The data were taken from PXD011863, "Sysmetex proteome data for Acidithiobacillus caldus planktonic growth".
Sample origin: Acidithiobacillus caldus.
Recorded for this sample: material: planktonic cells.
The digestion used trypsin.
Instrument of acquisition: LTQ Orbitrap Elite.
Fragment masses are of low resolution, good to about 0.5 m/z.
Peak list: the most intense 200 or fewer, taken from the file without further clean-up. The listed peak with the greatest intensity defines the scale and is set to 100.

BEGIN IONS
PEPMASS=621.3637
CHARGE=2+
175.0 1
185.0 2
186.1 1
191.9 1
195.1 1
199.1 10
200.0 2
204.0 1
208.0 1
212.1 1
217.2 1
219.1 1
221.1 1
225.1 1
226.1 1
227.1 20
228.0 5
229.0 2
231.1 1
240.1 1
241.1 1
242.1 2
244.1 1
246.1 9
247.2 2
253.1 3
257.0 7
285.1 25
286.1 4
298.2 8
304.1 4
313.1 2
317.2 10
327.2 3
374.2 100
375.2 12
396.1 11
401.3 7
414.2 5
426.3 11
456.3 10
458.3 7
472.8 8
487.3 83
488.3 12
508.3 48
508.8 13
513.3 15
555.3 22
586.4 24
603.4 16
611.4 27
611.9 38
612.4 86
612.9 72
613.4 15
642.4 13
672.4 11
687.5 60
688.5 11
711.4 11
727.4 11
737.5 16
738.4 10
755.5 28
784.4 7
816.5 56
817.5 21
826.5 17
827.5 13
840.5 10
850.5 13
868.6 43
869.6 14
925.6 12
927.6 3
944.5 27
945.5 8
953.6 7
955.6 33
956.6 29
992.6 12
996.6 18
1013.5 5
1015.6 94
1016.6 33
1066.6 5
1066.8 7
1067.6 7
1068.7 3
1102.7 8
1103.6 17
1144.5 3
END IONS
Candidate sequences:
- ILAQETVLGAAR | 99%
PTMs: none | Elemental formula: C54H96N16O17 | Calculated mass: 1240.7139 Da | Precursor error: -0.9 ppm | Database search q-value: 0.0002 | From protein: Pyrroline-5-carboxylate reductase (proC, A0A1E7YIF4) | Precursor neutral mass: 1240.713 Da | Stretches of unproven order: A11-R12
Marked peaks:
374.2 → y4
1015.6 → y10
612.4 → prec-H2O²⁺
487.3 → y5
687.5 → y7
816.5 → y8
508.3 → y10²⁺
868.6 → b8
1016.6 → y10 iso1
755.5 → b7
944.5 → y9
586.4 → y6
555.3 → b5
817.5 → y8 iso1
227.1 → b2
996.6 → b10
737.5 → b7-H2O
869.6 → b8 iso1
850.5 → b8-H2O
925.6 → b9
488.3 → y5 iso1
375.2 → y4 iso1
426.3 → b4
688.5 → y7 iso1
317.2 → y3
199.1 → a2
246.1 → y2
298.2 → b3
945.5 → y9 iso1
472.8 → y9²⁺
927.6 → y9-NH3